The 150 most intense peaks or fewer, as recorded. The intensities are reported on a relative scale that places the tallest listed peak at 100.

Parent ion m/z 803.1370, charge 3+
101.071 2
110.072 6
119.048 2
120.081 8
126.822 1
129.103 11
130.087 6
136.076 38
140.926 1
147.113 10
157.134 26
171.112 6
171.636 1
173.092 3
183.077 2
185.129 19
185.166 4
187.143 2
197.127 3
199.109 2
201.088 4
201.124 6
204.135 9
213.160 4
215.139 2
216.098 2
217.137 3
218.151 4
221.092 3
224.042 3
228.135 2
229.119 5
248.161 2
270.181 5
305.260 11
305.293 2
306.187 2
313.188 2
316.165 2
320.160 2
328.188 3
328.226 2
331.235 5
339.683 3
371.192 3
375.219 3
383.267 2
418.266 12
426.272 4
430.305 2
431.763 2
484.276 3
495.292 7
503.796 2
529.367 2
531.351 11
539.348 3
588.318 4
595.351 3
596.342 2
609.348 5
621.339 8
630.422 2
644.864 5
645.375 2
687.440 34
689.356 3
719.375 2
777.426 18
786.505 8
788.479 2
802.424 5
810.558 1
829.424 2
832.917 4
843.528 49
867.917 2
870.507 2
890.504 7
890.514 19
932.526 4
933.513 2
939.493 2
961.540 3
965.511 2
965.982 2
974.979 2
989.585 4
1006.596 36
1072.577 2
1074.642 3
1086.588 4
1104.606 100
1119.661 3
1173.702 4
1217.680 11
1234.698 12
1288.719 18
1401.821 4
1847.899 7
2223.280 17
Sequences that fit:
1) LAPTTAIHGVLVDIYGVGVLITGK 99%
Chemical formula: C112H187N27O31; Bond coverage: 16 of 23; Protein match: HPr kinase/phosphorylase (hprK, O34483); Protein positions: 131-154; Organism: Bacillus subtilis; Precursor neutral mass: 2406.389 Da; Order taken from the database: L1-A2, P3-T5, A6-I7, H8-V10, I21-T22
Ion assignments: imm(H) (110.072) | y1-H2O (129.103) | y1-NH3 (130.087) | imm(Y) (136.076) | y1 (147.113) | a2 (157.134) | int. PT-CO (171.112) | int. TA (173.092) | b2 (185.129) | int. VL-CO (185.166) | int. IT-CO (187.143) | int. IT-H2O (197.127) | int. PT (199.109) | y4-NH3 2+ (201.124) | y2 (204.135) | int. VL (213.160) | int. IT (215.139) | int. YG (221.092) | int. DI (229.119) | int. GVL (270.181) | int. GVGV (313.188) | int. YGV (320.160) | int. LVD (328.188) | int. LIT (328.226) | int. APTT (371.192) | int. GVLI (383.267) | y4 (418.266) | b5 (484.276) | y10-NH3 2+ (495.292) | y10 2+ (503.796) | y5 (531.351) | y12-NH3 2+ (609.348) | int. PTTAIH (621.339) | y6 (630.422) | b13 2+ (644.864) | y7 (687.440) | y8 (786.505) | y9 (843.528) | y17 2+ (870.507) | b10 (961.540) | y10-NH3 (989.585) | y10 (1006.596) | b11 (1074.642) | y11 (1119.661) | b12 (1173.702) | y12-NH3 (1217.680) | y12 (1234.698) | b13 (1288.719) | b14 (1401.821) | y22 (2223.280)

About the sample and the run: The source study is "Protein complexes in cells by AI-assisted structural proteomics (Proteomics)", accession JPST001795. Organism: Bacillus subtilis subsp. subtilis str. 168. Cleavage enzyme: trypsin. Recorded on Q Exactive.